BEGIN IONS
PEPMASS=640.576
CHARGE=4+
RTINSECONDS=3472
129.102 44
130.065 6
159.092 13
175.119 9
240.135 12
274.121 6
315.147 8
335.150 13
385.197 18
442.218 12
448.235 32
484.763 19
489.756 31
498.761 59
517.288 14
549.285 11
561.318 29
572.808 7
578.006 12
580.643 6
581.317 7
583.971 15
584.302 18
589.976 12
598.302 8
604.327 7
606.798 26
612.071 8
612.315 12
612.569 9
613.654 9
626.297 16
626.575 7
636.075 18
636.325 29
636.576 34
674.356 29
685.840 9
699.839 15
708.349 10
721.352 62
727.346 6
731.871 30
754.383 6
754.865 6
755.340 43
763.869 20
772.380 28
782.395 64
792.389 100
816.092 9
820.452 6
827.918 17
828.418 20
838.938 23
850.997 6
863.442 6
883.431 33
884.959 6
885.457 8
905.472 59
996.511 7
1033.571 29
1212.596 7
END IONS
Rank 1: GGPEREEKLTDWQKLAC(+57.02)LLC(+57.02)R
ID confidence: 99%
Elemental formula: C109H179N33O34S2 | Calculated mass: 2558.2734 Da | Explained intensity: 77% | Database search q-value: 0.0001 | Protein match: RNA-binding protein 10 (RBM10, P98175) | Organism: Homo sapiens | Observed mass: 2558.275 Da | Order taken from the database: P3-E6
Matched peaks:
W immonium 159.092
y1 175.119
int. C(+57.02)L 274.121
int. WQ 315.147
y2 335.150
b8^2 442.218
y3 448.235
b9-H2O^2 489.756
b9^2 498.761
y8^2 517.288
b10^2 549.285
y4 561.318
y9-NH3^2 572.808
y9^2 581.317
b15^3 589.976
b11^2 606.798
y19^4 612.071
b16^3 613.654
b6 626.297
parent-H2O^4 636.075
parent-NH3^4 636.325
parent-NH3^4 M+1 636.576
y10^2 674.356
b12^2 699.839
y5 721.352
y11^2 731.871
b13-H2O^2 754.865
b7 755.340
b13^2 763.869
y12^2 782.395
y6 792.389
b14^2 827.918
b14^2 M+1 828.418
y13^2 838.938
b8 883.431
y7 905.472
b9 996.511
y8 1033.571
b11 1212.596

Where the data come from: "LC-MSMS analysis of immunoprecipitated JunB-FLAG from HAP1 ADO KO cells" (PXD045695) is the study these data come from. The material is from Homo sapiens. Conditions of this sample: strain: HAP1; material: cells; genotype: ADO knockout, transfected with JUNB-FLAG plasmid; health: chronic myelogenous leukemia derived cell line; treatment: non-targeting control siRNA; dose: 25 nM siRNA; medium: IMDM; extract: JUNB-FLAG immunoprecipitation (Flag-Trap), Arg-C digest. Instrument: Orbitrap Eclipse, HCD.